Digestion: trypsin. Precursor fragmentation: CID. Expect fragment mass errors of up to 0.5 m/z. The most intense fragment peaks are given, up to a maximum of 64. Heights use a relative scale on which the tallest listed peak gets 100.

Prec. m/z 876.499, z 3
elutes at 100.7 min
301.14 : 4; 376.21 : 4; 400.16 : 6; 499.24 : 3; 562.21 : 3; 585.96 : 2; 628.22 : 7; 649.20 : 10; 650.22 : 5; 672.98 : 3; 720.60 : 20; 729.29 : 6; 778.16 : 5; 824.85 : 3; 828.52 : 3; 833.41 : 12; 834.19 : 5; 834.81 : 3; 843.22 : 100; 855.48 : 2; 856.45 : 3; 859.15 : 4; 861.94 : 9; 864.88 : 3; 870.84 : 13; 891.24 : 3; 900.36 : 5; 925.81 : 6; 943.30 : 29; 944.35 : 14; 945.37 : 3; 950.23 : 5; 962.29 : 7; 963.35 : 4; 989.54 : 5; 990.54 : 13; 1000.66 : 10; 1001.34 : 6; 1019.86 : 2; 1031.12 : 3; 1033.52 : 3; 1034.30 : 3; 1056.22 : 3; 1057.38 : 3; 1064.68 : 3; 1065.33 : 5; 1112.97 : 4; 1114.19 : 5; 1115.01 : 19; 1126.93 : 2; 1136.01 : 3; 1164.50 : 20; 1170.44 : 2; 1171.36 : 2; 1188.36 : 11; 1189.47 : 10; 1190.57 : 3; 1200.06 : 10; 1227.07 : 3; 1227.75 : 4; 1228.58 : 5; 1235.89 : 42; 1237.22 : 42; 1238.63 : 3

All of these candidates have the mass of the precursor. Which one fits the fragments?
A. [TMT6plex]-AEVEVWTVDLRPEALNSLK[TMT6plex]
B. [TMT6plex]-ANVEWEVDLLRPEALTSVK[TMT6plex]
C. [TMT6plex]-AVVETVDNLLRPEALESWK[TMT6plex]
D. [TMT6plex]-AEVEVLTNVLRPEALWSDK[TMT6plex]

Selected: C, [TMT6plex]-AVVETVDNLLRPEALESWK[TMT6plex]. b and y ion matches: 6 for A, 10 for B, 30 for C and 6 for D.

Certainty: confident
Peak assignments: 843.22: y12²⁺; 943.30: b7; 1164.50: y18²⁺; 720.60: b11²⁺ or y10-H2O²⁺; 1115.01: y17²⁺; 990.54: b16²⁺; 833.41: b13²⁺; 1188.36: y8; 1189.47: y8 M+1; 649.20: y3; 1000.66: y15²⁺; 628.22: b4; 400.16: b2; 650.22: y3 M+1; 900.36: y13²⁺; 376.21: y1; 301.14: b1; 1057.38: b8; 499.24: b3; 562.21: y2; 1033.52: b17²⁺